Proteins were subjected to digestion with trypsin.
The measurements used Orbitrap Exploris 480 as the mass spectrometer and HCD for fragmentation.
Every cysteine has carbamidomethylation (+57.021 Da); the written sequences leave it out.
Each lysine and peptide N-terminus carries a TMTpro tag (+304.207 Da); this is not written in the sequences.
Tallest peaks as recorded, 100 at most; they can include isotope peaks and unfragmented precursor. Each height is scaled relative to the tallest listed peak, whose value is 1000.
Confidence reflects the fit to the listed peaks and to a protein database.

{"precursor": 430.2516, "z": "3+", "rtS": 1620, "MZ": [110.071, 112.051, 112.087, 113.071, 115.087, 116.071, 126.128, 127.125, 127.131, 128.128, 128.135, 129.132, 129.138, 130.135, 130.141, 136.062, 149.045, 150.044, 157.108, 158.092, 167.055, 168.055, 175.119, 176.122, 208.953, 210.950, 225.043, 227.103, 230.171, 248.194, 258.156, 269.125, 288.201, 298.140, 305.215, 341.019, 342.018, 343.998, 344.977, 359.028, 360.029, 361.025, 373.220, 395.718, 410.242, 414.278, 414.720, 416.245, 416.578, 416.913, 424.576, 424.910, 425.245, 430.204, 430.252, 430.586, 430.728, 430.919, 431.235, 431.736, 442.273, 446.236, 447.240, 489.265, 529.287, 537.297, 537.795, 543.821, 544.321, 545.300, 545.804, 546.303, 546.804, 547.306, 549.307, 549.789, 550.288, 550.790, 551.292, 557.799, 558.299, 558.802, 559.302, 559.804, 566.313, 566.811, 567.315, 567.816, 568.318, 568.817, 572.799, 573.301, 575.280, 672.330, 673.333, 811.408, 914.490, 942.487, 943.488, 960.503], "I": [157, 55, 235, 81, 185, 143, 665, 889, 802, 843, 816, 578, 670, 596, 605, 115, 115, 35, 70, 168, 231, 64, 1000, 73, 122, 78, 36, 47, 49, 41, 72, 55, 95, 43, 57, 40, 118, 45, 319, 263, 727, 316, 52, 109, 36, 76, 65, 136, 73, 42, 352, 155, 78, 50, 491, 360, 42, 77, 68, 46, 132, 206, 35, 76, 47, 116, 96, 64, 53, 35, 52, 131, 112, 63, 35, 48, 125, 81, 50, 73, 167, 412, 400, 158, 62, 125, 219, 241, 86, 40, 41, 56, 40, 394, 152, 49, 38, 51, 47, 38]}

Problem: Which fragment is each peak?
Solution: imm. R-NH3 at 112.087 | tag reporter at 126.128 | tag reporter at 127.125 | tag reporter at 127.131 | tag reporter at 128.128 | tag reporter at 128.135 | tag reporter at 129.132 | tag reporter at 129.138 | tag reporter at 130.135 | tag reporter at 130.141 | y1-H2O at 157.108 | y1-NH3 at 158.092 | y1 at 175.119 | y1 M+1 at 176.122 | int. PEA at 298.140 | whole tag at 305.215 | y7++ at 414.720 | prec-NH3+++ at 424.576 | prec-NH3+++ M+1 at 424.910 | prec-NH3+++ M+2 at 425.245 | prec+++ at 430.252 | prec+++ M+1 at 430.586 | prec+++ M+2 at 430.919 | y4 at 446.236 | y4 M+1 at 447.240 | b7-NH3++ at 549.307 | y5 at 575.280 | y6 at 672.330 | y6 M+1 at 673.333 | y7-NH3 at 811.408

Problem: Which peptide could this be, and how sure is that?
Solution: RRPEAAER (confidence 99%)

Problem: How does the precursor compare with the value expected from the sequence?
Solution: Error in ppm: -0.2 (calculated m/z 430.2517).

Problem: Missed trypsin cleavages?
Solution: Missed cleavages: 1; C-terminal to R1.

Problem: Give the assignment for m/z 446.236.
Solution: At m/z 446.236: y4, corresponding to the last 4 residues (AAER), charge 1+.

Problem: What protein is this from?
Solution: F-box/WD repeat-containing protein 8 (FBXW8, Q8N3Y1), residues 27 to 34.